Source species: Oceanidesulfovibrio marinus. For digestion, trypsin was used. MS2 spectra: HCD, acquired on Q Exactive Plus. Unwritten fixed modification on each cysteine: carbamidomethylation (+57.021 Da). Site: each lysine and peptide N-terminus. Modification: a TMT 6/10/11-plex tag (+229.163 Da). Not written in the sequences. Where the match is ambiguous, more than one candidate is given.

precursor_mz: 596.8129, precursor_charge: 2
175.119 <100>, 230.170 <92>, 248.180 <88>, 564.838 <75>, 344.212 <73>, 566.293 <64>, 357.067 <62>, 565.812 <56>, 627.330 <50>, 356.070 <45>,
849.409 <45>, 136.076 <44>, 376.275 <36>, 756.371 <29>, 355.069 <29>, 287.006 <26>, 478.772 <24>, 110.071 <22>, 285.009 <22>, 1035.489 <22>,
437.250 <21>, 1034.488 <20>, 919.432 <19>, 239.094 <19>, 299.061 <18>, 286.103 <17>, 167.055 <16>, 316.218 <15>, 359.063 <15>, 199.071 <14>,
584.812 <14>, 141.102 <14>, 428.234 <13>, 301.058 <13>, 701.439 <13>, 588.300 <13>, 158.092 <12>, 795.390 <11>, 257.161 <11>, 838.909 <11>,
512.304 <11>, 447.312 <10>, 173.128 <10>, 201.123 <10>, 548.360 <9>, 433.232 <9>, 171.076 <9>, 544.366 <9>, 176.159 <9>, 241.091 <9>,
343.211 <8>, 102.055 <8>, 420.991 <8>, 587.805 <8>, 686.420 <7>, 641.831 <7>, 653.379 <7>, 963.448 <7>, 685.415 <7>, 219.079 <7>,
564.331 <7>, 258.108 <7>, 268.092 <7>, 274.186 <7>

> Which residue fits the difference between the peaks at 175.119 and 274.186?
The spacing of 99.067 matches valine (V), whose residue mass is 99.068.

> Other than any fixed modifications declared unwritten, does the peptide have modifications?
None.

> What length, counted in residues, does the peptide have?
The peptide has 8 residues.

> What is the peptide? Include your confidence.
{"NPADEYVR": 0.99}

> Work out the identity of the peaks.
175.119  y1+
274.186  y2+
437.250  y3+
566.293  y4+
849.409  y7+
344.212  b1+
512.304  b3+
627.330  b4+
756.371  b5+
919.432  b6+
158.092  y1-NH3+
257.161  y2-NH3+
316.218  a1+
587.805  precursor-H2O++
588.300  precursor-NH3++
102.055  immonium E
136.076  immonium Y
230.170  tag ion

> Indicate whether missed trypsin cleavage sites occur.
None were missed.